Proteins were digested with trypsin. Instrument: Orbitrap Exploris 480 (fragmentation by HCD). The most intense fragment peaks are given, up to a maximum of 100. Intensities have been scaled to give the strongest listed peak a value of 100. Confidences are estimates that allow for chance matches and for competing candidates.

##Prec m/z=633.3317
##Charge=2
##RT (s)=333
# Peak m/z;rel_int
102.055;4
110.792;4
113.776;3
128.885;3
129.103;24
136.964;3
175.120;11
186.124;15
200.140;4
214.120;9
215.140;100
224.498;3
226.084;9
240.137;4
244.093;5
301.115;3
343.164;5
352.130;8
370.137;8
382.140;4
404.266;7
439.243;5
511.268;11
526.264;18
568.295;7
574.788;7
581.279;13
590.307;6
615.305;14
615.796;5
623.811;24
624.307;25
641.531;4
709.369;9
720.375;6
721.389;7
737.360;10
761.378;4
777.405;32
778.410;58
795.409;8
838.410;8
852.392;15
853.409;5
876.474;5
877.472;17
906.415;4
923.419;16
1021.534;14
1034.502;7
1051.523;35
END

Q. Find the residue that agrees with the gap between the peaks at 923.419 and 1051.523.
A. A difference of 128.104 is observed; it matches lysine (K), residue mass 128.095.

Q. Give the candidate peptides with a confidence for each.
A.
1. NVEKHEDAKPV [99%]

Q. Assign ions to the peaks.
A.
215.14,y2+
795.41,y7+
214.12,b2+
343.16,b3+
737.36,b6+
852.39,b7+
923.42,b8+
1051.52,b9+
526.26,b9++
574.79,b10++
777.41,y7-H2O+
590.31,b5-H2O+
906.42,b8-NH3+
1034.50,b9-NH3+
186.12,a2+
709.37,a6+
382.14,HED internal
102.06,immonium E

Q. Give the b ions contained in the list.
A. b2, b3, b6, b7, b8, b9 and b10.